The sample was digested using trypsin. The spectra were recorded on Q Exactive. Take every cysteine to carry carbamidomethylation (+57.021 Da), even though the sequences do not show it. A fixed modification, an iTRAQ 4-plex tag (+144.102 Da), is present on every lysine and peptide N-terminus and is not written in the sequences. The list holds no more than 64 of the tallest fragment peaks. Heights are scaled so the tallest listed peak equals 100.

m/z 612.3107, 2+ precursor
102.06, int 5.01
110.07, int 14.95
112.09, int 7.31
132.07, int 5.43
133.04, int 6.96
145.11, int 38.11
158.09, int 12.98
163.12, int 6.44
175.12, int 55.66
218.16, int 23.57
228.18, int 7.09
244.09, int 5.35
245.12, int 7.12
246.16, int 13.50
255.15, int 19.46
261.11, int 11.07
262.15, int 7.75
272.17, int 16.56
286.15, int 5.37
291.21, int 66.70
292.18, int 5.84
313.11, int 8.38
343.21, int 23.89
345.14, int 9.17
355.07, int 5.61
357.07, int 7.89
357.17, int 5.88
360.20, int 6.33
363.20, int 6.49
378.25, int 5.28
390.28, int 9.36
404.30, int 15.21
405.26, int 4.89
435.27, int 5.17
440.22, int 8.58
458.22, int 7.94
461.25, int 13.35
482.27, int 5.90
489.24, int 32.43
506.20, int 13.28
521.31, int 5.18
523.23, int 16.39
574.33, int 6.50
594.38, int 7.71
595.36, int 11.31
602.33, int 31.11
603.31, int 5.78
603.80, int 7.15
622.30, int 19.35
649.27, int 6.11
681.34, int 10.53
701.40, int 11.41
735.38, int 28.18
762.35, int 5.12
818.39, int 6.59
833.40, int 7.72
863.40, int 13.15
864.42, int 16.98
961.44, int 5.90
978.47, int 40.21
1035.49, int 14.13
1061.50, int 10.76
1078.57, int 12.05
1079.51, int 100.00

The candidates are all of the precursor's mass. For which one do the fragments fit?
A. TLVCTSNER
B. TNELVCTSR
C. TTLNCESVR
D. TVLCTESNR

Best fit: B
Matched b and y fragment ions: 3 for A, 13 for B, 5 for C and 3 for D.

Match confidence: very strong, 99%
Peak annotations: y1 (175.12), y2 (262.15), y3 (363.20), y4 (523.23), y5 (622.30), y6 (735.38), y7 (864.42), y8 (978.47), b1 (246.16), b2 (360.20), b3 (489.24), b4 (602.33), b5 (701.40), y1-NH3 (158.09), y2-NH3 (245.12), y4-NH3 (506.20), y8-NH3 (961.44), a1 (218.16), a3 (461.25), a4 (574.33), prec-H2O(2+) (603.31), prec-NH3(2+) (603.80), int(NE) (244.09), int(NEL) (357.17), Imm-E (102.06), Imm-R-NH3 (112.09), Imm-C(cam) (133.04), intact tag (145.11)